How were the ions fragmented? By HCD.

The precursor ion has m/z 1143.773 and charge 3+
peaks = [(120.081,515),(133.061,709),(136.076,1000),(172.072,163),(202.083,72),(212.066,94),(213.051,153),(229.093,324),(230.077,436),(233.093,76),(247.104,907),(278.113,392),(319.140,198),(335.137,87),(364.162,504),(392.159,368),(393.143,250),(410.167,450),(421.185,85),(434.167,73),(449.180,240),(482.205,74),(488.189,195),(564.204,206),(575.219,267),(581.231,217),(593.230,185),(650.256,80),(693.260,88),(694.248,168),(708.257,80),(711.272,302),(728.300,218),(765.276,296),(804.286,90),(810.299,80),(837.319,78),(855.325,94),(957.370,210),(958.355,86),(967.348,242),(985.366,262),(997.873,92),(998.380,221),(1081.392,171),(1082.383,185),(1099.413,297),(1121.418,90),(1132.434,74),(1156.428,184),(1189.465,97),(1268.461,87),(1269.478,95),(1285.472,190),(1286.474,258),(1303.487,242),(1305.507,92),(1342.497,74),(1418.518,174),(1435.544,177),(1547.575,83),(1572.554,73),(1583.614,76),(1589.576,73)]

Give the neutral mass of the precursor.
Applying (m/z − 1.00728) × 3 yields 3428.297 Da.

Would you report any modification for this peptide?
No modification to report.

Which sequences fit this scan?
GGGGYGGSGDGYNGFGNDGSNFGGGGSYNDFGNYNN
ID confidence: confident

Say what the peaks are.
| m/z | ion |
|---|---|
| 136.076 | immonium Y |
| 247.104 | y2 |
| 133.061 | y1 |
| 120.081 | immonium F |
| 364.162 | a5 |
| 410.167 | y3 |
| 230.077 | y2-17 |
| 278.113 | int YN |
| 392.159 | b5 |
| 229.093 | b4 |
| 711.272 | y6-17 |
| 1099.413 | b13 |
| 765.276 | b10 |
| 575.219 | b8-18 |
| 985.366 | b12 |
| 1286.474 | b15-17 |
| 393.143 | y3-17 |
| 1303.487 | b15 |
| 967.348 | b12-18 |
| 449.180 | b6 |
| 728.300 | y6 |
| 581.231 | y5 |
| 957.370 | y8 |
| 564.204 | y5-17 |
| 319.140 | int NGF |
| 488.189 | b7-18 |
| 1285.472 | b15-18 |
| 1082.383 | b13-17 |
| 593.230 | b8 |
| 1156.428 | b14 |
| 1435.544 | y14 |
| 1418.518 | y14-17 |
| 1081.392 | b13-18 |
| 172.072 | b3 |
| 1189.465 | y10-18 |
| 804.286 | b11-18 |
| 335.137 | int GYN |
| 421.185 | a6 |
| 650.256 | b9 |
| 482.205 | int YNGF |
| 1342.497 | b16-18 |
| 434.167 | int FGND |
| 1572.554 | b18-17 |
| 1589.576 | b18 |
| 202.083 | int SN |

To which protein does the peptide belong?
Heterogeneous nuclear ribonucleoprotein A1-like 2 (HNRNPA1L2, Q32P51), residues 233 to 268; the same sequence is also encoded elsewhere (other genes: 1).

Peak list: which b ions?
b3, b4, b5, b6, b8, b9, b10, b12, b13, b14, b15 and b18.

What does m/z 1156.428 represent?
The peak at m/z 1156.428 comes from b14, that is, the first 14 residues (GGGGYGGSGDGYNG), charge 1+.